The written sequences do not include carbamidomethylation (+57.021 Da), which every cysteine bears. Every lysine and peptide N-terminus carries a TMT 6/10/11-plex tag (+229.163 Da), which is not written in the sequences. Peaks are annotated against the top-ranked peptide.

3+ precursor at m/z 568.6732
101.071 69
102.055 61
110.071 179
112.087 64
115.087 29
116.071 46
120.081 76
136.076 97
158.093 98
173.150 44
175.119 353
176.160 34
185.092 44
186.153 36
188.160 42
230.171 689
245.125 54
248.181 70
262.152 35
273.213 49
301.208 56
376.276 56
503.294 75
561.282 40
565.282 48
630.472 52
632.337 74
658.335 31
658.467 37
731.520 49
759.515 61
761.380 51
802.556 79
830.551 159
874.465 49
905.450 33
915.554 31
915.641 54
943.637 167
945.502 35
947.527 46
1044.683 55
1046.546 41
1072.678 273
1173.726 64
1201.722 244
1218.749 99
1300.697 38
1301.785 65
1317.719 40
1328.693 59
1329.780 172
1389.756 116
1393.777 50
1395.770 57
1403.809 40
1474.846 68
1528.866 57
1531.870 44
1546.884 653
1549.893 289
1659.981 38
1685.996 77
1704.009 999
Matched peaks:
y(1)+: 175.119
y(2)+: 262.152
y(4)+: 503.294
y(5)+: 632.337
y(6)+: 761.380
y(7)+: 874.465
y(8)+: 945.502
y(9)+: 1046.546
y(10)+: 1403.809
b(1)+: 301.208
b(2)+: 658.467
b(3)+: 759.515
b(4)+: 830.551
b(5)+: 943.637
b(6)+: 1072.678
b(7)+: 1201.722
b(8)+: 1329.780
y(1)-NH3+: 158.093
y(2)-NH3+: 245.125
a(1)+: 273.213
a(2)+: 630.472
a(3)+: 731.520
a(4)+: 802.556
a(5)+: 915.641
a(6)+: 1044.683
a(7)+: 1173.726
a(8)+: 1301.785
parent+: 1704.009
Imm-Q: 101.071
Imm-E: 102.055
Imm-R-NH3: 112.087
intact tag: 230.171
Match: AKTALEEQLSR
Reliability: confident, 99%
PTMs: only the fixed ones | Organism: Homo sapiens | Precursor neutral mass: 1702.998 Da

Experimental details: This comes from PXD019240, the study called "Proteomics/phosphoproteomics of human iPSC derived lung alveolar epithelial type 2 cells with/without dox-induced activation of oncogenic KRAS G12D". The sample derives from Homo sapiens. The peptides result from digestion with trypsin. Instrument for these spectra: Q Exactive HF-X. The peak lists were processed by MaxQuant, which moves fragments of known charge to their 1+ m/z.